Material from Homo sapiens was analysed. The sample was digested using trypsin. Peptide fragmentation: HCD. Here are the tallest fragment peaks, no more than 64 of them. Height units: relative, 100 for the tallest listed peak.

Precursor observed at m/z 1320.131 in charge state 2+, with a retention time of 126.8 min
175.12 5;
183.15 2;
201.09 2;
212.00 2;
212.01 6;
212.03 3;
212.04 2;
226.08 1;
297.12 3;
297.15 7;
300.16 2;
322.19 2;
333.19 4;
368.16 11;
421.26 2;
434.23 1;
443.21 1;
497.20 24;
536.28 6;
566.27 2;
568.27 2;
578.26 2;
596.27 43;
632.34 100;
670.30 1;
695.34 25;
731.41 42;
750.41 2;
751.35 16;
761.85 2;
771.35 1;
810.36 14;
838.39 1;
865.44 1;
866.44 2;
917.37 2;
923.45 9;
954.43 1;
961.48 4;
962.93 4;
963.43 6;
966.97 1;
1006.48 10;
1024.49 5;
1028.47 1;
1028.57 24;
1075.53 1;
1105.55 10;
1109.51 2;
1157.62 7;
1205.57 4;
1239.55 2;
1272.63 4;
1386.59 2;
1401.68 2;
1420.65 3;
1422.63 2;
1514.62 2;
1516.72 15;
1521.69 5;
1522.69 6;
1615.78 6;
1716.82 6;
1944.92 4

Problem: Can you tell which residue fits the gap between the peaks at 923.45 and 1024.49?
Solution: The two peaks differ by 101.04; this matches threonine (T), residue mass 101.05.

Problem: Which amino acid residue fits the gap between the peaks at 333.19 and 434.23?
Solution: The gap is 101.04, which matches threonine (T), residue mass 101.05.

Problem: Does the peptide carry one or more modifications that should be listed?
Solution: Yes, it carries cyclisation to pyroglutamate on the N-terminus.

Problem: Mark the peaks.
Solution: {"y1": 175.12, "y3": 333.19, "y4": 434.23, "y6": 632.34, "y7": 731.41, "y10": 1028.57, "y11": 1157.62, "y12": 1272.63, "y13": 1401.68, "y14": 1516.72, "y15": 1615.78, "y16": 1716.82, "b2": 226.08, "b3": 297.12, "b4": 368.16, "b5": 497.20, "b6": 596.27, "b7": 695.34, "b8": 810.36, "b9": 923.45, "b10": 1024.49, "b6-H2O": 578.26, "b10-H2O": 1006.48, "b11-H2O": 1105.55, "a6": 568.27, "int AE": 201.09, "int AEV": 300.16, "int EVVD": 443.21}

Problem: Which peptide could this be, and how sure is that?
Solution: (pyro)-QNAAEVVDLTVDEDEPTVVPTTSAR
Conf.: very high

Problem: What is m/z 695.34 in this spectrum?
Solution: The signal at m/z 695.34 corresponds to b7, namely the first 7 residues (QNAAEVV), charge 1+.

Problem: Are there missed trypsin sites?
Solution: No site was missed.

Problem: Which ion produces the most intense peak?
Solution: The ion y6 accounts for m/z 632.34: the last 6 residues (PTTSAR), charge 1+.